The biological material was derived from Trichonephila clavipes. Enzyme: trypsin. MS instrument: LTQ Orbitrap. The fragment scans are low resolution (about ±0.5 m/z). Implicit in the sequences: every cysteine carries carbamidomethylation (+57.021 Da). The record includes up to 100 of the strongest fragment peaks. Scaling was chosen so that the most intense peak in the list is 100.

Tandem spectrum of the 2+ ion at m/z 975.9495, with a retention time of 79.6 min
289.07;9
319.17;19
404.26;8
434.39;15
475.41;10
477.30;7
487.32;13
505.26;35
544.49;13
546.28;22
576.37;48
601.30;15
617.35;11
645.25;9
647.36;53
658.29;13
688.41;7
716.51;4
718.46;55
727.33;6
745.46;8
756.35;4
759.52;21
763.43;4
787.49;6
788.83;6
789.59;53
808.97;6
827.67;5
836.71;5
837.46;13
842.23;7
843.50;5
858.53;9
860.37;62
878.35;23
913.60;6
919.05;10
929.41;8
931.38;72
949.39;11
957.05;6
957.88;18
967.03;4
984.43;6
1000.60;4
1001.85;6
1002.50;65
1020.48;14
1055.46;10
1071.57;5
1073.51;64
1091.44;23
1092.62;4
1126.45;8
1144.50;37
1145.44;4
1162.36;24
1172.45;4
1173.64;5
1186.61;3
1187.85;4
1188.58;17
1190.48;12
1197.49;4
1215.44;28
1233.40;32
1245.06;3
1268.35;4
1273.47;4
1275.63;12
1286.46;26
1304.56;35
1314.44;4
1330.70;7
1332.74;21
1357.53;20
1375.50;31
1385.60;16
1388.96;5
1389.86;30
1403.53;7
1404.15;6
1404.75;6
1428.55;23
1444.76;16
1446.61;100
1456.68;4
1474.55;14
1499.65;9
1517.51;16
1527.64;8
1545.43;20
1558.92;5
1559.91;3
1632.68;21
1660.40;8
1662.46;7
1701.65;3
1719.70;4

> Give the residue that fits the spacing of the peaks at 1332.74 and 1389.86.
The distance between the peaks is 57.12, which fits the residue mass of glycine (G), 57.02.

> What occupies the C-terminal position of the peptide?
It is arginine (R).

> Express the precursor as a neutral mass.
1949.884 Da, found by subtracting 1.00728 from the m/z and multiplying the difference by 2.

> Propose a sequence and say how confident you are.
GGYGGLGGGSDAAAAAAAAADSGR
Estimated confidence: 0.99
Other possibilities: none found

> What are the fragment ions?
319.17 = y3; 477.30 = a6; 487.32 = b6-H2O or y5-H2O; 505.26 = y5 or b6; 576.37 = y6; 601.30 = b8-H2O; 647.36 = y7; 658.29 = b9-H2O; 718.46 = y8; 745.46 = b10-H2O; 763.43 = b10; 808.97 = y20^2; 837.46 = y21^2; 860.37 = y10; 878.35 = b11; 919.05 = y22^2; 931.38 = y11; 949.39 = b12; 967.03 = precursor-H2O^2; 984.43 = y12-H2O; 1002.50 = y12; 1020.48 = b13; 1055.46 = y13-H2O; 1073.51 = y13; 1091.44 = b14; 1092.62 = b14 iso1; 1144.50 = b15-H2O; 1145.44 = b15-H2O iso1; 1162.36 = b15; 1188.58 = y14; 1215.44 = b16-H2O; 1233.40 = b16; 1275.63 = y15; 1304.56 = b17; 1332.74 = y16; 1357.53 = b18-H2O; 1375.50 = b18; 1389.86 = y17; 1428.55 = b19-H2O or y18-H2O; 1446.61 = y18; 1499.65 = b20-H2O; 1632.68 = b21; 1701.65 = b22-H2O; 1719.70 = b22

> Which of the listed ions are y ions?
y3, y6, y7, y8, y10, y11, y12, y13, y14, y15, y16, y17, y18, y20, y21 and y22.

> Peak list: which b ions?
b10, b11, b12, b13, b14, b15, b16, b17, b18, b21 and b22.